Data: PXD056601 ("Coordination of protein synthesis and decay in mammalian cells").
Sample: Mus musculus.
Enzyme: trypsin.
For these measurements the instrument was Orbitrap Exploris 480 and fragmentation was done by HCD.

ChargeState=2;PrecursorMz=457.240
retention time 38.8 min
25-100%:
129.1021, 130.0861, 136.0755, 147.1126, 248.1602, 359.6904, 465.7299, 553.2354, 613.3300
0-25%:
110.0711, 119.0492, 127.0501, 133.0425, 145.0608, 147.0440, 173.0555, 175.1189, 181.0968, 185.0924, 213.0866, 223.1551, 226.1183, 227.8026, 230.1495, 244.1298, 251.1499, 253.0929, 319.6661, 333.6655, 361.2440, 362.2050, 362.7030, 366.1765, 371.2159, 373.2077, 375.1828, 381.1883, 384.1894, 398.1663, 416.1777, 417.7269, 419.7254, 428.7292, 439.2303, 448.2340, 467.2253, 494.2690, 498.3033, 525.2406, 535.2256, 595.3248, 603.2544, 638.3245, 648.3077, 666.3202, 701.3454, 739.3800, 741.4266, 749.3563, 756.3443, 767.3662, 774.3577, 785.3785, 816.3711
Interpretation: SPAQPAGTGK (prob. 0.65)
Ion assignments:
mz,ion
129.1021,y1-H2O
147.1126,y1
130.0861,y1-NH3
366.1765,b4-H2O
448.2340,p-H2O^2+
767.3662,b9
749.3563,b9-H2O
362.2050,y4
185.0924,b2
384.1894,b4